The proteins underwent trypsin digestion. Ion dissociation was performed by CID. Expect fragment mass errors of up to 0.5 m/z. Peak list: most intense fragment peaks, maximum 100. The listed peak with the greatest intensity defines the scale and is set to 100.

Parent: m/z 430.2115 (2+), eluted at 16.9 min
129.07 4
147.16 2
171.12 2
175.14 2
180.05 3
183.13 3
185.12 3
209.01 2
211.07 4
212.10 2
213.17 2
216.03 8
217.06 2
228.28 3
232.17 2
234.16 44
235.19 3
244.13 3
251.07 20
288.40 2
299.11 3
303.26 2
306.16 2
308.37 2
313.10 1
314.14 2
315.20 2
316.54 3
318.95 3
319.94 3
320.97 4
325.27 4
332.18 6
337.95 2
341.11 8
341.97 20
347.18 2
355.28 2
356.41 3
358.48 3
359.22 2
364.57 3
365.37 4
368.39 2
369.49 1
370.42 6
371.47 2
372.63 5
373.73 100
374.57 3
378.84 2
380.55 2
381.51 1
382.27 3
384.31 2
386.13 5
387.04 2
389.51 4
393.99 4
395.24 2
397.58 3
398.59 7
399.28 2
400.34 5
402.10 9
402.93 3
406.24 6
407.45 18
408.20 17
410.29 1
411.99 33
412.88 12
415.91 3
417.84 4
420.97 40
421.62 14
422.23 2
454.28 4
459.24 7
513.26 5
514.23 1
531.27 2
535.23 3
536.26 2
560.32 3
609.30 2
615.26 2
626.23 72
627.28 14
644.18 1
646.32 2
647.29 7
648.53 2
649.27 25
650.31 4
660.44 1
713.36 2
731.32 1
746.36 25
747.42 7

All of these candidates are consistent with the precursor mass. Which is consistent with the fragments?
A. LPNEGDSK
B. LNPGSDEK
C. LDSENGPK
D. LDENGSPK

A fits best. b and y ion matches: 12 for A, 9 for B, 6 for C and 7 for D.

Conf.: 99%
Peak labels:
* 129.07 = y(1)-H2O
* 147.16 = y(1)
* 183.13 = a(2)
* 211.07 = b(2)
* 234.16 = y(2)
* 332.18 = y(3)-NH3
* 373.73 = y(7)(2+)
* 406.24 = y(4)
* 420.97 = parent-H2O(2+)
* 454.28 = b(4)
* 535.23 = y(5)
* 609.30 = b(6)-NH3
* 626.23 = b(6)
* 627.28 = b(6) M+1
* 649.27 = y(6)
* 650.31 = y(6) M+1
* 713.36 = b(7)
* 746.36 = y(7)
* 747.42 = y(7) M+1